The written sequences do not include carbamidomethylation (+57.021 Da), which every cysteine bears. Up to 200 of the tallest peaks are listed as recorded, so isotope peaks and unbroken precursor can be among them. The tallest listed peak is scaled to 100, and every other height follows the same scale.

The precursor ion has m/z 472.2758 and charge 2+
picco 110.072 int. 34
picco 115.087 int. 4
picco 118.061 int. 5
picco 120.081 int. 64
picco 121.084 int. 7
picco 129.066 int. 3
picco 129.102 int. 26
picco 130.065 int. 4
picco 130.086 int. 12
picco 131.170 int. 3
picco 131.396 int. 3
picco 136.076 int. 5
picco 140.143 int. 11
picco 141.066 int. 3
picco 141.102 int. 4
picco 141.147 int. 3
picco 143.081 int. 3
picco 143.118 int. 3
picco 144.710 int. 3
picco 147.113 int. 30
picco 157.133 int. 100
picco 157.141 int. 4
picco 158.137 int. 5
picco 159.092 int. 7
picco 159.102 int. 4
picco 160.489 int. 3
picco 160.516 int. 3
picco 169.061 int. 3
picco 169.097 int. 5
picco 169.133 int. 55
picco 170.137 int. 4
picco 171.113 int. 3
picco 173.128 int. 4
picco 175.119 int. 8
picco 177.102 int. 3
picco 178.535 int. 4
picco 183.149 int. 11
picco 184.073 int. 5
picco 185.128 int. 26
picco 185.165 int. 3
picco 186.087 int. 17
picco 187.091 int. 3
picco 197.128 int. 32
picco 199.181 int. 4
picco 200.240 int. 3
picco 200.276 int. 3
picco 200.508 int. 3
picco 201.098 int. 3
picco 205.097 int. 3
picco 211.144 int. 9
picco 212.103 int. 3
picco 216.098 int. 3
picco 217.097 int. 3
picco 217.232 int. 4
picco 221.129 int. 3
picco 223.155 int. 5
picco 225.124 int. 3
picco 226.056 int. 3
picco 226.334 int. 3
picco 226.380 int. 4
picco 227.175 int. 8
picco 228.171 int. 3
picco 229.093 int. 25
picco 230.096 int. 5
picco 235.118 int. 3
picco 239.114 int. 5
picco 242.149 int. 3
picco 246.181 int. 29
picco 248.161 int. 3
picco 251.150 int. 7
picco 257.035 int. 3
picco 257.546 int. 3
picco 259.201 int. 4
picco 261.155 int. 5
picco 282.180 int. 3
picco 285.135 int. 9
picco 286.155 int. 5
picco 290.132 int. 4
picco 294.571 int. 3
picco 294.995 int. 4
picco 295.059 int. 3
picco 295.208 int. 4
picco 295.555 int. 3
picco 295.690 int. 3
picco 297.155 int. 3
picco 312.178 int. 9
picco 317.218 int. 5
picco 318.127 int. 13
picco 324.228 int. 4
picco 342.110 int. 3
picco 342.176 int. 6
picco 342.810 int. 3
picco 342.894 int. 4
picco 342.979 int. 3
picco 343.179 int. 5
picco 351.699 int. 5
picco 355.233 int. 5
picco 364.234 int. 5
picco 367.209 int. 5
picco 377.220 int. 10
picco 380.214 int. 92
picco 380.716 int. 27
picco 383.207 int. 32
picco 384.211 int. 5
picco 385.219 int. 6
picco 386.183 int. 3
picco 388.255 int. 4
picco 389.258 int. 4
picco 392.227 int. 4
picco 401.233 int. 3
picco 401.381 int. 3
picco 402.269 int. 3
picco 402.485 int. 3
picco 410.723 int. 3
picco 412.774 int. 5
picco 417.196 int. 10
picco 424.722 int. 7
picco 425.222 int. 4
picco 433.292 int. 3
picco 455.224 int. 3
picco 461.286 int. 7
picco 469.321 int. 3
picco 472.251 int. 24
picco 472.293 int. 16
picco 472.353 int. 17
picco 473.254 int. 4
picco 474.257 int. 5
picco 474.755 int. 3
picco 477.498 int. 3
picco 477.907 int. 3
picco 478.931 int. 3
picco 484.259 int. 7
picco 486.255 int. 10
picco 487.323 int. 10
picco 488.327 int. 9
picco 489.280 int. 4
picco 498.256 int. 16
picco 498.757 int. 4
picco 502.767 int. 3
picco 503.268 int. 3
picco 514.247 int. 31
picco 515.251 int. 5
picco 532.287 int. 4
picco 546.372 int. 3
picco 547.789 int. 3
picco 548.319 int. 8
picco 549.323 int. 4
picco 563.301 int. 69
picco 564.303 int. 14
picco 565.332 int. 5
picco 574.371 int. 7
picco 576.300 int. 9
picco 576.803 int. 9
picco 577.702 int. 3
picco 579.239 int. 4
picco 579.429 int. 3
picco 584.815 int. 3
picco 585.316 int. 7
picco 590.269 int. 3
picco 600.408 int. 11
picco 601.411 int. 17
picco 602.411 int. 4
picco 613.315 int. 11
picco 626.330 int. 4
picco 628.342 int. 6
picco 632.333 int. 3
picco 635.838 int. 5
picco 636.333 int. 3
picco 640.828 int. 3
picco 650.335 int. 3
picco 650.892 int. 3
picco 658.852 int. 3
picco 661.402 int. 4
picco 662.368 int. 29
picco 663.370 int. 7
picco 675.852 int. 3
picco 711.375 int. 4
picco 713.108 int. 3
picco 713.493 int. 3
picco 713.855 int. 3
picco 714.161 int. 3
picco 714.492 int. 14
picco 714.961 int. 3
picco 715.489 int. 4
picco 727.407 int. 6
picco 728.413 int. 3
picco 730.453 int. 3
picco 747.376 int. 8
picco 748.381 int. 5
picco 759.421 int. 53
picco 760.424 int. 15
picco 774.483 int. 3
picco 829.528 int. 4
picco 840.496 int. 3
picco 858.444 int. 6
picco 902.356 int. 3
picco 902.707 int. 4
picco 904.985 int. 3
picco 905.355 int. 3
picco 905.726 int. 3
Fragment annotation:
147.113 y1
246.181 y2
377.220 y3
563.301 y4
662.368 y5
759.421 y6
380.214 y6++
185.128 b2
282.180 b3
129.102 y1-H2O
130.086 y1-NH3
228.171 y2-H2O
157.133 a2
383.207 int(PVW)
417.196 int(VWM)
514.247 int(PVWM)
613.315 int(PVWMV)
159.092 W immonium
158.137 a2 M+1
380.716 y6++ M+1
384.211 int(PVW) M+1
515.251 int(PVWM) M+1
564.303 y4 M+1
663.370 y5 M+1
760.424 y6 M+1
Ranked matches:
- AIPVWMVK, 99%
Mods: none; Formula: C46H74N10O9S; Explained intensity: 39%; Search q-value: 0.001; From protein: Isoleucine--tRNA ligase, cytoplasmic (A0A0F7SKY3); Residues: 418-425; Protein's organism: Phaffia rhodozyma; Precursor neutral mass: 942.537 Da
Probable co-eluting peptide: LPLLHIVGVPNNK (3+), giving b2 211.144, y2 261.155, b3 324.228, y4 472.251, b5 574.371, y6 628.342, y7 727.407, y8 840.496

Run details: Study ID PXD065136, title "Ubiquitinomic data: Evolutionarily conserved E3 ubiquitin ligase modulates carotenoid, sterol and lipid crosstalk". The sample comes from Phaffia rhodozyma. Experimental condition: strain: CBS 6938; genotype: wild type; material: cells; time: 12 h culture; extract: K-ε-GG ubiquitin remnant peptide enrichment. Proteins were digested with trypsin. Instrument: Q Exactive HF-X; fragmentation: HCD.